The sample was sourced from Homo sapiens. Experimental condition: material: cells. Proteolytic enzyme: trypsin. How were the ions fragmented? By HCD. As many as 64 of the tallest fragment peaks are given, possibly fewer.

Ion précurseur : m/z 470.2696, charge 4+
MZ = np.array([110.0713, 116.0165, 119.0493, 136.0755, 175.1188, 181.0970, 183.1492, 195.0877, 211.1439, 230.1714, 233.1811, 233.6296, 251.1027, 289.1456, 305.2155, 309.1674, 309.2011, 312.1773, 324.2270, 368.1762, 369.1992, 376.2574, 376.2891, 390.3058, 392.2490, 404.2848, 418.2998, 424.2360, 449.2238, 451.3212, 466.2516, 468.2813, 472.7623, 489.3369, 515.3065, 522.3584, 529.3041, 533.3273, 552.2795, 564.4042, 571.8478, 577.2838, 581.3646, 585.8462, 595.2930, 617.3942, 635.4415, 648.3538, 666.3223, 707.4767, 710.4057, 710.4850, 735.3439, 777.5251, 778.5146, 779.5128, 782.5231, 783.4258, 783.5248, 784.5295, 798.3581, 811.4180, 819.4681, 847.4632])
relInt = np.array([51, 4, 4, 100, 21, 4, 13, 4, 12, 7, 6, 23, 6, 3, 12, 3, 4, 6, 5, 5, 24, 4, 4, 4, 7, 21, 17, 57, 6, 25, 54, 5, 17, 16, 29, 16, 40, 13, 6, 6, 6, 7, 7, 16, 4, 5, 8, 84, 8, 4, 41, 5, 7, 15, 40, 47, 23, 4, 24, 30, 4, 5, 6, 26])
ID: (+304.21)-YLEHPLLLEPGHR [0.99]
PTMs: a TMTpro tag on the N-terminus; Formula: C81[13C]7H137N21[15N]2O22; Monoisotopic mass: 1877.0484 Da; Precursor mass error: +0.5 ppm; Share of listed intensity explained: 52%; Bond coverage: 12 of 12; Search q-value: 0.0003; Organism: Homo sapiens; Precursor neutral mass: 1877.049 Da
Annotated peaks:
m/z 136.0755: immonium Y
m/z 424.2360: b4^2
m/z 466.2516: y4
m/z 110.0713: immonium H
m/z 710.4057: b3
m/z 529.3041: b6^2
m/z 847.4632: b4
m/z 369.1992: y3
m/z 233.6296: y4^2
m/z 175.1188: y1
m/z 472.7623: b5^2
m/z 585.8462: b7^2
m/z 183.1492: int. PL-CO
m/z 305.2155: whole tag
m/z 211.1439: int. PL
m/z 581.3646: b2
m/z 577.2838: y5-H2O
m/z 449.2238: y4-NH3
m/z 819.4681: a4
m/z 312.1773: y2
m/z 468.2813: b1
m/z 324.2270: int. PLL
m/z 595.2930: y5
m/z 195.0877: int. GH
m/z 289.1456: y5-H2O^2